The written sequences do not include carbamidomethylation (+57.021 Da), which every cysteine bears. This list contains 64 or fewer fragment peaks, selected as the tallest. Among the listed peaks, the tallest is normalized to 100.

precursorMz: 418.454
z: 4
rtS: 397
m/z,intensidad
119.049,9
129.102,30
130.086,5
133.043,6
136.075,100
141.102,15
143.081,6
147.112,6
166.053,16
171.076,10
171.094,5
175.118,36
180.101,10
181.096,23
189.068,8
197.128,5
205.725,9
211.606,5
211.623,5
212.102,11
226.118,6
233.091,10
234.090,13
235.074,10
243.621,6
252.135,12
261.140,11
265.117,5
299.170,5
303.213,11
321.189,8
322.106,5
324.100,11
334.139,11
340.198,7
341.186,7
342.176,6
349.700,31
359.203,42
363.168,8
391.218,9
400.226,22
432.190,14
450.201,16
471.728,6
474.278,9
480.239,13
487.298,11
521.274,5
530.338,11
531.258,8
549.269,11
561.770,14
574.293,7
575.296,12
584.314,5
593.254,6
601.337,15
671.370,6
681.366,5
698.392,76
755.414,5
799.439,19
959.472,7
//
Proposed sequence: KSM[Oxidation]SVYCTPNKPSR
Chance of being right: 99%
Elemental formula: C69H115N21O23S2 | Calculated monoisotopic mass: 1669.7916 Da | Matched intensity: 63% | Backbone bonds with an ion: 10 of 13 | Source protein: Sarcoplasmic/endoplasmic reticulum calcium ATPase 2 (Atp2a2, O55143) | Residues: 492-505 | Protein's organism: Mus musculus | Precursor neutral mass: 1669.787 Da
Fragment assignments: 133.043 (C(cam) immonium); 136.075 (Y immonium); 175.118 (y1); 212.102 (PN internal); 235.074 (SM[Oxidation] internal); 299.170 (b3-CH4SO); 322.106 (SM[Oxidation]S internal); 324.100 (YC internal); 340.198 (PNK internal); 341.186 (y6-NH3(2+)); 342.176 (y3-NH3); 349.700 (y6(2+)); 359.203 (y3); 363.168 (b3); 391.218 (y7-H2O(2+)); 400.226 (y7(2+)); 432.190 (b4-H2O); 450.201 (b4); 471.728 (y8-NH3(2+)); 480.239 (y8(2+)); 487.298 (y4); 521.274 (a5); 531.258 (b5-H2O); 549.269 (b5); 561.770 (y9(2+)); 584.314 (y5-NH3); 601.337 (y5); 681.366 (y6-NH3); 698.392 (y6); 799.439 (y7); 959.472 (y8)

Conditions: This one is from Mus musculus. Experimental condition: genotype: wild type; treatment: anti-MCCA antibody pull-down. Enzyme: trypsin. Data were collected with HCD fragmentation on Q Exactive.